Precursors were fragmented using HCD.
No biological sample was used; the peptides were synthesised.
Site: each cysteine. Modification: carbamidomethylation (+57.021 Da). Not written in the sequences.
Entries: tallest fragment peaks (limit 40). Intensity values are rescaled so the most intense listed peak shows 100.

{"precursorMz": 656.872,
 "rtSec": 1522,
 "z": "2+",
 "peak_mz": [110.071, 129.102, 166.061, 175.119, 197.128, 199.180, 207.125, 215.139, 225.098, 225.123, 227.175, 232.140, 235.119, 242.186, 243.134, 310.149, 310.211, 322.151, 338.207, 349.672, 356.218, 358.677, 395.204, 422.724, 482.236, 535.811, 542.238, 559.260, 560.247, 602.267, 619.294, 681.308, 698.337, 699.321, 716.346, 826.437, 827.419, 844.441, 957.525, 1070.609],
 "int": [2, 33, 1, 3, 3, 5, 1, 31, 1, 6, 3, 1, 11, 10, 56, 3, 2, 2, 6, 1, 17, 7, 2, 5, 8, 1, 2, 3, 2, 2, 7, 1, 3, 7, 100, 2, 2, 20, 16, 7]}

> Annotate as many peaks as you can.
175.119 y1 +R | 232.140 y2 +G | 395.204 y3 +Y | 482.236 y4 +S | 619.294 y5 +H | 310.149 y5++ | 716.346 y6 +P | 358.677 y6++ | 844.441 y7 +K | 422.724 y7++ | 957.525 y8 +L | 1070.609 y9 +L | 535.811 y9++ | 243.134 b2 +EL | 356.218 b3 +L | 602.267 y5-NH3 | 698.337 y6-H2O | 699.321 y6-NH3 | 349.672 y6-H2O++ | 826.437 y7-H2O | 827.419 y7-NH3 | 225.123 b2-H2O | 338.207 b3-H2O | 215.139 a2 | 199.180 internal-LL-CO | 207.125 internal-PH-CO | 225.098 internal-HS | 227.175 internal-LL | 235.119 internal-PH | 242.186 internal-LK | 322.151 internal-PHS | 542.238 internal-PHSYG | 110.071 H immonium

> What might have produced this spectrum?
ELLLKPHSYGR
Certainty: firm, 99%

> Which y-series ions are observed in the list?
y1, y2, y3, y4, y5, y6, y7, y8 and y9.

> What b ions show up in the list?
b2 and b3.

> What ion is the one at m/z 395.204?
At m/z 395.204: y3, corresponding to the last 3 residues (YGR), charge 1+.

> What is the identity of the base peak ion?
The ion observed at m/z 716.346 is y6. It represents the last 6 residues (PHSYGR), charge 1+.